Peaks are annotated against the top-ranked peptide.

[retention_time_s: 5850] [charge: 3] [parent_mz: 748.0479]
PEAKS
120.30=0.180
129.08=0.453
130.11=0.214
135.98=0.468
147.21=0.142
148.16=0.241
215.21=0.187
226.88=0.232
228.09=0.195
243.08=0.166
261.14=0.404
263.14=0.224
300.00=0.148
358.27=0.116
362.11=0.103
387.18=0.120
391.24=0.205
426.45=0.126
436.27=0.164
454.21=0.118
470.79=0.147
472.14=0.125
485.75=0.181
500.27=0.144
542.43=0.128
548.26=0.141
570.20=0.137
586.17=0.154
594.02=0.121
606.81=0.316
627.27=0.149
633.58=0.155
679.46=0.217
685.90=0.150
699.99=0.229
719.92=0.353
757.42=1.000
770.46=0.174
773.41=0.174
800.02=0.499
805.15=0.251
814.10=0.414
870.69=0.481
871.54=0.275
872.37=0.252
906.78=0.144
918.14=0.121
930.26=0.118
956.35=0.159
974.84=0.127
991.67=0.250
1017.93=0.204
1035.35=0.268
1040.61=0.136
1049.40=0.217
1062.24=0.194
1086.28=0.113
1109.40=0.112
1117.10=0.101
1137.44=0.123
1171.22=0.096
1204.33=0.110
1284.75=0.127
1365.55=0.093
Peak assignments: y_1 (148.16), y_2 (261.14), b_2 (263.14), b_3 (362.11), b_8++ (485.75), b_9++ (542.43), b_10++ (606.81), b_12++ (699.99), b_13++ (757.42), b_14++ (814.10), b_15++ (870.69), b_17++ (991.67), b_16-H2O++ (918.14), immonium Y (135.98)
Peptide matches:
* VYVKPDMHLEGEDLLLEIE | 99%
Molecular formula: C101H160N22O33S
Theoretical neutral mass: 2241.1239 Da
Error: -0.9 ppm
Explained intensity: 34%
Bonds covered: 11 of 18
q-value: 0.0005
From protein: Pyruvate carboxylase (LOC108715122, A0A1L8GCZ4)
Protein's organism: Xenopus laevis

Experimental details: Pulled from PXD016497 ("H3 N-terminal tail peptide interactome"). Sample origin: Xenopus laevis. The sample: material: egg extract; extract: biotinylated H3.3 N-terminal tail peptide pull-down, streptavidin beads. Proteolysis was carried out with trypsin. The instrument was Orbitrap Fusion, and the fragmentation method was HCD. Fragments were measured at unit resolution, so match them within 0.5 m/z.